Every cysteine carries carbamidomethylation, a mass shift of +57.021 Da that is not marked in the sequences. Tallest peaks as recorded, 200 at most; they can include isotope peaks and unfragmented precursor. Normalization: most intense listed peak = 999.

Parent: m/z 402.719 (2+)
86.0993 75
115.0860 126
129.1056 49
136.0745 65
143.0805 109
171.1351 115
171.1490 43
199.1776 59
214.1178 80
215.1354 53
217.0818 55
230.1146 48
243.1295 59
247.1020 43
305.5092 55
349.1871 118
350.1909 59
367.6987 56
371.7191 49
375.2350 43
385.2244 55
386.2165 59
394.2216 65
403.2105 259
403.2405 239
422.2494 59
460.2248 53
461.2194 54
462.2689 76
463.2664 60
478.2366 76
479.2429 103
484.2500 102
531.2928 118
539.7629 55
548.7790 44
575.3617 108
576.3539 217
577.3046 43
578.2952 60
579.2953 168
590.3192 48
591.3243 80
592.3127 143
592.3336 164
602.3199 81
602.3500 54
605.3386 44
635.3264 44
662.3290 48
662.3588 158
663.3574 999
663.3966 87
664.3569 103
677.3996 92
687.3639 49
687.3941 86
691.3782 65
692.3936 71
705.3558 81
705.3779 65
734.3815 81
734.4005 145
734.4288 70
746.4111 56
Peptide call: AAALEAMK
Confidence: 0.95
Calculated monoisotopic mass: 803.4211 Da; Matched intensity: 15%; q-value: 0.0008; From protein: Stress-induced-phosphoprotein 1 (STIP1, P31948); Protein positions: 435-442; Organism: Homo sapiens; Observed mass: 803.423 Da; Residues the ladder does not order: A6-K8
Peak identities: 86.0993 (immonium L/I); 115.0860 (a2); 143.0805 (b2); 214.1178 (b3); 349.1871 (y3); 350.1909 (y3+i); 460.2248 (y4-18); 478.2366 (y4); 591.3243 (y5); 662.3588 (y6)

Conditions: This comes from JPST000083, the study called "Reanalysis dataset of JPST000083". The sample is from Homo sapiens. Conditions of this sample: strain: 414C2 induced pluripotent stem cell line; material: cells. Protease for the digest: trypsin. The mass spectrometer was TripleTOF 5600.